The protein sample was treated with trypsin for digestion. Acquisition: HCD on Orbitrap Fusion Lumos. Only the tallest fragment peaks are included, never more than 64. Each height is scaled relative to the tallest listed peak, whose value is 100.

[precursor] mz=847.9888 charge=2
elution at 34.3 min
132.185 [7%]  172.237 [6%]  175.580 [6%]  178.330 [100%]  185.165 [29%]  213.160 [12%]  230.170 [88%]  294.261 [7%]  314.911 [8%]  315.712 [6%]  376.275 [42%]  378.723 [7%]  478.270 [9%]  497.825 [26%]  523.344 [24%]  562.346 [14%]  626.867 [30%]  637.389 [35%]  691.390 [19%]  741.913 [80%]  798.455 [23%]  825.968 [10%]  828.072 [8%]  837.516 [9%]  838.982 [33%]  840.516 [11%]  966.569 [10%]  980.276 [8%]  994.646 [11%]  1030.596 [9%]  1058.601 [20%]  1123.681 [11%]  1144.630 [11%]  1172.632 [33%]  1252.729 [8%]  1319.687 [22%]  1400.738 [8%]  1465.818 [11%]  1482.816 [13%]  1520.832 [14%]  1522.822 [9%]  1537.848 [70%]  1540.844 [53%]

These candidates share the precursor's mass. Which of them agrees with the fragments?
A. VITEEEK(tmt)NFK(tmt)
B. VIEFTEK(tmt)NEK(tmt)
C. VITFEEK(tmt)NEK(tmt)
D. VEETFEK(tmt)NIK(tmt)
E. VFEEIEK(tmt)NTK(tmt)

Answer: A
Matched b and y ions stand at 16 for A, 6 for B, 7 for C, 3 for D and 3 for E.

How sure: 0.99
Peak assignments: 185.165 is a2, 213.160 is b2, 230.170 is tag ion, 376.275 is y1, 523.344 is y2, 562.346 is y5^2+, 626.867 is y6^2+, 637.389 is y3, 691.390 is y7^2+, 741.913 is y8^2+, 798.455 is y9^2+, 838.982 is precursor-H2O^2+, 994.646 is y4, 1030.596 is a7, 1058.601 is b7, 1123.681 is y5, 1172.632 is b8, 1252.729 is y6, 1319.687 is b9, 1482.816 is y8